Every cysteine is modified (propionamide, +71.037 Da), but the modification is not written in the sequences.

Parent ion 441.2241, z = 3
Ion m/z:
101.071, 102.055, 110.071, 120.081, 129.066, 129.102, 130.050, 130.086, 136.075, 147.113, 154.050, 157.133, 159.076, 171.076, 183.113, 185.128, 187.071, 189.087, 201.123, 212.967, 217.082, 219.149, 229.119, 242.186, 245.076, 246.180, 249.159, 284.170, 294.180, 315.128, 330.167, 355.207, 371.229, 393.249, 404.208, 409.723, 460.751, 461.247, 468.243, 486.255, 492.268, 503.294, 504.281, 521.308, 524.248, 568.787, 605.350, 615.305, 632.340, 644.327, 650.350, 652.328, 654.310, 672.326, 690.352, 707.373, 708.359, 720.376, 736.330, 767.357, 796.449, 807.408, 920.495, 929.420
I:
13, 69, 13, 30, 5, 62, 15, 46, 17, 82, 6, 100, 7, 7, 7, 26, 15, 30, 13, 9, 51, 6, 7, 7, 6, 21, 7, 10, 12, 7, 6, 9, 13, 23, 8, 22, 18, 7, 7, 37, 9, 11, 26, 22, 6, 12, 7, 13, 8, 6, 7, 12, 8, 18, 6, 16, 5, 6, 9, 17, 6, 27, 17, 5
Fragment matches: y1 +K = 147.113, y2 +V = 246.180, y3 +F = 393.249, y4 +Q = 521.308, y5 +E = 650.350, y6 +G = 707.373, b2 +KL = 242.186, b3 +E = 371.229, b4 +D = 486.255, b8 = 929.420, y1-H2O = 129.102, y1-NH3 = 130.086, y4-H2O = 503.294, y4-NH3 = 504.281, y5-H2O = 632.340, b4-H2O = 468.243, b6-H2O = 654.310, GEQ internal = 315.128, imm(Q) = 101.071, imm(E) = 102.055, imm(F) = 120.081
Proposed sequence: KLEDEGEQFVK
Est. probability: 0.99
Error: -4.3 ppm; Share of listed intensity explained: 46%; Backbone bonds with an ion: 9 of 10; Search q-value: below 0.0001; From protein: Sterol carrier protein 2 (SCP2, P07857); Residues: 439-449; Taxon: Bos taurus; Residues the ladder does not order: K1-L2

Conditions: The sample under study is from Bos taurus. Sample conditions: strain: German Holstein; material: kidney cortex and medulla; medium: total mixed ration, 15% crude protein. For digestion, trypsin was used. Data acquired on Q Exactive HF.